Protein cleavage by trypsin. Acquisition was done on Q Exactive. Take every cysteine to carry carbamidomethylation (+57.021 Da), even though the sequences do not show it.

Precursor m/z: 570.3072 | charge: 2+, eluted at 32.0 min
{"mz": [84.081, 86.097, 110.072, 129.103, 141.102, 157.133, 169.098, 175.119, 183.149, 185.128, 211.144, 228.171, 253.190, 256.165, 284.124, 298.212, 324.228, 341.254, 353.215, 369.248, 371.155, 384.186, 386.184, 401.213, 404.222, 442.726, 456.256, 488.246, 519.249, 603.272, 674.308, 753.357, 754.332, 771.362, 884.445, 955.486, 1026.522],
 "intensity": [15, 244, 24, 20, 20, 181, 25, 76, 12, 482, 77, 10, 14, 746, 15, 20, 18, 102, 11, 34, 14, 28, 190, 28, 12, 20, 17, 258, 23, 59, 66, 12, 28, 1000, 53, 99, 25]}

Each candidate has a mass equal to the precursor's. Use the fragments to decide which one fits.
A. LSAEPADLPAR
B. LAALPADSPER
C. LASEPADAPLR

B, which is LAALPADSPER. A count of matched b and y ions gives 2 for A, 14 for B and 4 for C.

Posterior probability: 0.99
Ion assignments: 86.097 Imm-L/I, 141.102 int(PA-CO), 157.133 a2, 169.098 int(PA), 175.119 y1, 183.149 int(LP-CO), 185.128 b2, 211.144 int(LP), 228.171 a3, 256.165 b3, 284.124 int(PAD), 341.254 a4, 353.215 int(AALP), 369.248 b4, 371.155 int(PADS), 384.186 y3-NH3, 386.184 y7++, 401.213 y3, 442.726 y8++, 488.246 y4, 603.272 y5, 674.308 y6, 753.357 y7-H2O, 754.332 y7-NH3, 771.362 y7, 884.445 y8, 955.486 y9, 1026.522 y10